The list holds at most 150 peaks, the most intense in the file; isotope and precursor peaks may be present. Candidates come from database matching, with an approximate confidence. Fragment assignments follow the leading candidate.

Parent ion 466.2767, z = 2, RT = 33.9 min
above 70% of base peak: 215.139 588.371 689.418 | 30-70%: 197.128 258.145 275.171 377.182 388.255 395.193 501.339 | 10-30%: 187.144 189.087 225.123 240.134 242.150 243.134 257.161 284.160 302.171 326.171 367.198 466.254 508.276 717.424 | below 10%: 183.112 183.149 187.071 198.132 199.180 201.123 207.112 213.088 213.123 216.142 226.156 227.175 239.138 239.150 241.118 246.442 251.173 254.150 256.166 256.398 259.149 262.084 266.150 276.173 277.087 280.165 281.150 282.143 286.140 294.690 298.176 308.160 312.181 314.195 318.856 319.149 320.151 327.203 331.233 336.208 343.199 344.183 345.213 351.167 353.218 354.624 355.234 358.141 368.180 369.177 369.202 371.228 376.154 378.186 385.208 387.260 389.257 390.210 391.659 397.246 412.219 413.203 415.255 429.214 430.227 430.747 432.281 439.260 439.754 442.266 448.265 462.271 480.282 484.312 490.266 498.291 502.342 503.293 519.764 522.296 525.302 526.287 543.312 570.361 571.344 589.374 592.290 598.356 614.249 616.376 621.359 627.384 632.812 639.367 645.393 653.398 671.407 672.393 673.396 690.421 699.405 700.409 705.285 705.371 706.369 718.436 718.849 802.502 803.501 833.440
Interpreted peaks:
mz,ion
275.171,y2
388.255,y3
501.339,y4
251.173,y4++
588.371,y5
294.690,y5++
689.418,y6
345.213,y6++
802.502,y7
243.134,b2
344.183,b3
257.161,y2-H2O
258.145,y2-NH3
371.228,y3-NH3
484.312,y4-NH3
570.361,y5-H2O
571.344,y5-NH3
671.407,y6-H2O
672.393,y6-NH3
336.208,y6-H2O++
225.123,b2-H2O
326.171,b3-H2O
413.203,b4-H2O
526.287,b5-H2O
639.367,b6-H2O
215.139,a2
183.112,internal-SL-H2O
189.087,internal-TS
199.180,internal-LI-CO
201.123,internal-SL
227.175,internal-LI
242.150,internal-IQ
284.160,internal-LTS-H2O
302.171,internal-LTS
355.234,internal-LIQ
415.255,internal-LTSL
442.266,internal-SLIQ
216.142,a2 13C
259.149,y2-NH3 13C
276.173,y2 13C
389.257,y3 13C
502.342,y4 13C
589.374,y5 13C
673.396,y6-NH3 13C
690.421,y6 13C
803.501,y7 13C
Likeliest peptide: ELTSLIQK (very strong)
Elemental formula: C41H74N10O14; Cleavages seen: 6 of 7; Taxon: Chaetomium thermophilum; Observed mass: 930.539 Da
Likely interfering peptide: TITLINTR (2+), giving y3 390.210, y4 503.293, y5 616.376, y6 717.424

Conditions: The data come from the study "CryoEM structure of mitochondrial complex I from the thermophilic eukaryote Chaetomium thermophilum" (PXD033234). Species of origin: Thermochaetoides thermophila. Protease for the digest: trypsin. Fragmentation by HCD; spectra measured on Orbitrap Fusion Lumos.